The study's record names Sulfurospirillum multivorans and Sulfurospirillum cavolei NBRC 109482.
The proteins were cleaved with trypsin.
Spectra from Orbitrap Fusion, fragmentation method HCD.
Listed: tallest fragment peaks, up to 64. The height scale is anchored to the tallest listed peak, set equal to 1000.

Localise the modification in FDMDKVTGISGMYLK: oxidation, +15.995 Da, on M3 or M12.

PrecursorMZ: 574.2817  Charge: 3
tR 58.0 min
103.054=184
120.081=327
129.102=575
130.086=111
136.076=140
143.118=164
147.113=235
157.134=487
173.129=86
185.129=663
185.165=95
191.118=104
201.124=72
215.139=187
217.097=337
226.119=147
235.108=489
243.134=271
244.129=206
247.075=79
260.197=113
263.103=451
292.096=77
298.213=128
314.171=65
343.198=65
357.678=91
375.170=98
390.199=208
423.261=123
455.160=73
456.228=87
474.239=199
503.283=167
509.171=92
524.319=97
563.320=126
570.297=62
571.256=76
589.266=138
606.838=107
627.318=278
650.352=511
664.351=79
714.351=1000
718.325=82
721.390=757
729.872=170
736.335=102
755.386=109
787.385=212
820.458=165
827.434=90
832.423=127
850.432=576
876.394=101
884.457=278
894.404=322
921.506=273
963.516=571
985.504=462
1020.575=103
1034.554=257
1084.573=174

The site is M12, that is, FDMDKVTGISGM[Oxidation]YLK. Ion(s) y6 at 714.351, b8 at 894.404 and y9 at 985.504: match for M12, no match for M3.

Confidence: very high
Interpreted peaks: y6 714.351; y1-H2O 129.102; y6-CH4SO 650.352; a2 235.108; y9 985.504; b2 263.103; Imm-F 120.081; b8 894.404; y8 884.457; y5 627.318; y9-CH4SO 921.506; y1 147.113; y14^2+ 787.385; internal-MDKV 474.239; y10 1084.573; y13^2+ 729.872; y8-CH4SO 820.458; Imm-Y 136.076; y5-CH4SO 563.320; y3 423.261; y2 260.197; y1-NH3 130.086; y14-CH4SO^2+ 755.386; y11^2+ 606.838; y10-CH4SO 1020.575; b6 736.335; b8-H2O 876.394; internal-MDK 375.170; b4 509.171; y6^2+ 357.678; y7 827.434; b6-H2O 718.325; y12^2+ 664.351; internal-SGM[Oxidation] 292.096; internal-SGM[Oxidation]Y 455.160; internal-DKV 343.198; y4 570.297